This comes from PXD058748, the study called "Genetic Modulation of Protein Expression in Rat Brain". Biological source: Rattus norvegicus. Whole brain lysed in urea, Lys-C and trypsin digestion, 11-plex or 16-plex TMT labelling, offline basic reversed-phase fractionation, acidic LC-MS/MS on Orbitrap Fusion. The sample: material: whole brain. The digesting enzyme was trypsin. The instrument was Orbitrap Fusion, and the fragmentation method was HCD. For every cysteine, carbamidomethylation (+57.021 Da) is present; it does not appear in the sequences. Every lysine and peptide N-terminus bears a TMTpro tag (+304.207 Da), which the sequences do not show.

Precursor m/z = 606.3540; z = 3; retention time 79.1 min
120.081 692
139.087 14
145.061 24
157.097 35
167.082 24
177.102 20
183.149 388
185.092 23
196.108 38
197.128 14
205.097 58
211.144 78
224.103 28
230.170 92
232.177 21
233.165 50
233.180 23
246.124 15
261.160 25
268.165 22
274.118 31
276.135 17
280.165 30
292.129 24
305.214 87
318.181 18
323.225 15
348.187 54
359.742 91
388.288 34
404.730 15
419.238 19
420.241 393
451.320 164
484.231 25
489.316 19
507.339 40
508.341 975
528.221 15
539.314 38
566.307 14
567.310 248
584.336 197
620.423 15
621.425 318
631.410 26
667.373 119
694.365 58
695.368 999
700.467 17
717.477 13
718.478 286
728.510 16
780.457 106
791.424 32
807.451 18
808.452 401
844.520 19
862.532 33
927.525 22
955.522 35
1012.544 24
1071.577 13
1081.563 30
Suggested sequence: DFQLFGSPLGK [almost certain]
PTMs: only the fixed ones
Measured neutral mass: 1816.040 Da
Fragment assignments: y1 (451.320), y2 (508.341), y3 (621.425), y4 (718.478), y4++ (359.742), y6 (862.532), b1 (420.241), b2 (567.310), b3 (695.368), b4 (808.452), b5 (955.522), b6 (1012.544), y4-H2O (700.467), y6-H2O (844.520), b4-NH3 (791.424), b7-H2O (1081.563), a2 (539.314), a3 (667.373), a4 (780.457), a5 (927.525), GS internal (145.061), SP-CO internal (157.097), SP-H2O internal (167.082), FG-CO internal (177.102), PL-CO internal (183.149), SP internal (185.092), FG internal (205.097), PL internal (211.144), LF-CO internal (233.165), LF internal (261.160), PLG internal (268.165), FGS-H2O internal (274.118), FQ internal (276.135), FGS internal (292.129), LFG internal (318.181), imm(F) (120.081), tag ion (305.214)